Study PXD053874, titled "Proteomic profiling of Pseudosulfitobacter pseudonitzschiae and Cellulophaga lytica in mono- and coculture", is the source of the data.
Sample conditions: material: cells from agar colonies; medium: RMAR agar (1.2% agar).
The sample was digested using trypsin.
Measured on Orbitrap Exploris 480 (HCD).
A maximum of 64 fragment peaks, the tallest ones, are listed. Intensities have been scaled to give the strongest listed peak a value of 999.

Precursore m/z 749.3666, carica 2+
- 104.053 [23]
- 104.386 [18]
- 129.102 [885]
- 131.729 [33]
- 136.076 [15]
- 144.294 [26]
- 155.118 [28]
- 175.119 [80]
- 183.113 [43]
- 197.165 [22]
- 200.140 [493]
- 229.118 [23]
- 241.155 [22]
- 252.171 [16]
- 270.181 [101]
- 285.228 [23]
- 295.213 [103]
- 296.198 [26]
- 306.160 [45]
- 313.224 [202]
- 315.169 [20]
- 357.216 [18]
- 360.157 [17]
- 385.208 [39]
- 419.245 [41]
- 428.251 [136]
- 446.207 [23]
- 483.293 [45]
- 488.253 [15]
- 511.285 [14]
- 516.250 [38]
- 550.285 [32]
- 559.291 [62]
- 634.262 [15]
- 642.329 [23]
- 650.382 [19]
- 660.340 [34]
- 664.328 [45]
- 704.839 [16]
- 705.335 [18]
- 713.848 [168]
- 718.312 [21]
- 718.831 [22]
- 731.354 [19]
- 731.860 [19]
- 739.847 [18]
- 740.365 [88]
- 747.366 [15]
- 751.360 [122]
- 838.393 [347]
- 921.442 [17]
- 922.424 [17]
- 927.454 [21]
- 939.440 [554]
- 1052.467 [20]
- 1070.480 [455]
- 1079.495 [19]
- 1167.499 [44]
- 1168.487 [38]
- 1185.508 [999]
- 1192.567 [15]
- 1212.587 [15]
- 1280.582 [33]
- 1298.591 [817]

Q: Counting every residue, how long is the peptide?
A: Length: 13 residues.

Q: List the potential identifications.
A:
  AKIDMTSSNMLMR (high, 99%)

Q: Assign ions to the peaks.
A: 1185.508: y10; 1298.591: y11; 939.440: y8; 200.140: b2; 1070.480: y9; 838.393: y7; 313.224: b3; 713.848: y12^2; 428.251: b4; 751.360: y6; 295.213: b3-H2O; 740.365: p-H2O^2; 175.119: y1; 559.291: b5; 664.328: y5; 306.160: y2; 1167.499: y10-H2O; 183.113: b2-NH3; 419.245: y3; 1168.487: y10-NH3; 660.340: b6; 1280.582: y11-H2O; 550.285: y4; 296.198: b3-NH3; 642.329: b6-H2O; 446.207: int SNML; 229.118: int ID; 104.053: imm(M); 285.228: a3; 1052.467: y9-H2O; 1079.495: b10; 357.216: int KID; 705.335: y12-NH3^2; 360.157: int IDM; 704.839: y12-H2O^2; 747.366: b7; 488.253: int KIDM; 1192.567: b11